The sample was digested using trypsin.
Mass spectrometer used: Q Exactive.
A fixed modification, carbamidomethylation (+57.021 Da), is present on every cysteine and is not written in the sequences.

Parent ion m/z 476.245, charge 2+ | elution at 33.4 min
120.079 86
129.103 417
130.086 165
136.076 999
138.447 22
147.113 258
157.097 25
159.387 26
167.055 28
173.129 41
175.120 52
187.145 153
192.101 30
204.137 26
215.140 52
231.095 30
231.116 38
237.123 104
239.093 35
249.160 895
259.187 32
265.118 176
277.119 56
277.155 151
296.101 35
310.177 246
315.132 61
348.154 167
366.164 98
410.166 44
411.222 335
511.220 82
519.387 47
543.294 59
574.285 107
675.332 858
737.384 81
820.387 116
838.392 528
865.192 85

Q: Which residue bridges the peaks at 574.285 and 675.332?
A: Gap of 101.047 observed, consistent with residue mass 101.048 for threonine (T).

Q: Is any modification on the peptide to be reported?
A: No, none.

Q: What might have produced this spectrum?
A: IYTYTYK - confident, 99%

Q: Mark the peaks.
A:
  129.103 y1-H2O+
  130.086 y1-NH3+
  136.076 imm(Y)
  147.113 y1+
  237.123 int. YT-CO
  249.160 a2+
  265.118 int. YT
  277.155 b2+
  310.177 y2+
  348.154 int. TYT-H2O
  366.164 int. TYT
  411.222 y3+
  574.285 y4+
  675.332 y5+
  820.387 y6-H2O+
  838.392 y6+

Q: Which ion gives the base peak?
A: The ion observed at m/z 136.076 is imm(Y). It represents the immonium ion of tyrosine.

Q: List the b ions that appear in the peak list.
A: b2.

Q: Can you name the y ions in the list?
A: y1, y2, y3, y4, y5 and y6.